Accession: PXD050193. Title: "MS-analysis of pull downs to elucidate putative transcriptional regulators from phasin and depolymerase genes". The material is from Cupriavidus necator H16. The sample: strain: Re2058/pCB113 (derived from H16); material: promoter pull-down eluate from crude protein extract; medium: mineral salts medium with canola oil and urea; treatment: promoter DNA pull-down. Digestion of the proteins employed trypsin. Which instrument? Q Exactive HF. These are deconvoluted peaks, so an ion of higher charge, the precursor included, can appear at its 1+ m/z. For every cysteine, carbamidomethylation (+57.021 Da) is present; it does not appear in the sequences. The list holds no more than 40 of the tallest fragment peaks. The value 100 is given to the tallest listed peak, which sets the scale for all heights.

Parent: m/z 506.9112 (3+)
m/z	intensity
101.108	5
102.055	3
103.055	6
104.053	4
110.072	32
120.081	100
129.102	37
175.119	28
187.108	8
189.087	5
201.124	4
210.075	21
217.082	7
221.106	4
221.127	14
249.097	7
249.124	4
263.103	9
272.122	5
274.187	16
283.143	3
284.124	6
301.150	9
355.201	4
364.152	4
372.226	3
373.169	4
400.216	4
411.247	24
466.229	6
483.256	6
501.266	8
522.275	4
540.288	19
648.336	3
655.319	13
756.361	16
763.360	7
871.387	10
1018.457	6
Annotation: 175.119 [y1 +R]; 274.187 [y2 +V]; 411.247 [y3 +H]; 540.288 [y4 +E]; 655.319 [y5 +D]; 756.361 [y6 +T]; 871.387 [y7 +D]; 1018.457 [y8 +F]; 301.150 [b3 +KGD]; 400.216 [b4 +V]; 501.266 [b5 +T]; 648.336 [b6 +F]; 763.360 [b7 +D]; 522.275 [y4-H2O]; 283.143 [b3-H2O]; 284.124 [b3-NH3]; 483.256 [b5-H2O]; 101.108 [a1]; 372.226 [a4]; 189.087 [DT-CO internal]; 201.124 [VT internal]; 217.082 [DT internal]; 221.127 [TF-CO internal]; 249.124 [TF internal]; 263.103 [FD internal]; 272.122 [GDV internal]; 364.152 [TFD internal]; 373.169 [GDVT internal]; 102.055 [immonium E]; 110.072 [immonium H]; 120.081 [immonium F]
Suggested sequence: KGDVTFDTDEHVR, high
Elemental formula: C64H99N19O24
Calculated monoisotopic mass: 1517.7110 Da
Mass error: +0.5 ppm
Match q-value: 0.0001
Species: Cupriavidus necator